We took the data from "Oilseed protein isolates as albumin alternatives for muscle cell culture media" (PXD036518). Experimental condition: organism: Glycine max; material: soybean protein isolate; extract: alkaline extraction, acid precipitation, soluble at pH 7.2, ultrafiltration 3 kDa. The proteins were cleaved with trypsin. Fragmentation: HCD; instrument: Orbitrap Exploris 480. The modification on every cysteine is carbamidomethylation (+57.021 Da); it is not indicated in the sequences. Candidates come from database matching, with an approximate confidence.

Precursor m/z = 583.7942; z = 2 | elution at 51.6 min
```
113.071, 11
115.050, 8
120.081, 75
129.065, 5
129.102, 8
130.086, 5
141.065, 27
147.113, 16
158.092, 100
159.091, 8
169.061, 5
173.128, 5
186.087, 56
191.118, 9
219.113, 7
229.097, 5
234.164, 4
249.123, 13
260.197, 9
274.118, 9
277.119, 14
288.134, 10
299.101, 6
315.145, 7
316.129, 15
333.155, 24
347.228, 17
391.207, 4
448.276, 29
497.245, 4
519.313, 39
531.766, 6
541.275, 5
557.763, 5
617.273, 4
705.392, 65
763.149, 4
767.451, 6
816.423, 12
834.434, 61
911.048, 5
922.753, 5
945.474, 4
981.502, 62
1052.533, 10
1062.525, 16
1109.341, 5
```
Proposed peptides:
1. NAFEWATSLK, 99%
PTMs: none
Monoisotopic mass: 1165.5768 Da
Neutral mass: 1165.574 Da
Ions assigned: 120.081 [imm(F)], 129.102 [y1-18], 130.086 [y1-17], 147.113 [y1], 158.092 [a2], 159.091 [imm(W)], 169.061 [b2-17], 186.087 [b2], 191.118 [internal AF-28], 219.113 [internal AF], 249.123 [internal FE-28], 260.197 [y2], 277.119 [internal FE], 315.145 [b3-18], 316.129 [b3-17], 333.155 [b3], 347.228 [y3], 448.276 [y4], 519.313 [y5], 705.392 [y6], 816.423 [y7-18], 834.434 [y7], 981.502 [y8], 1052.533 [y9]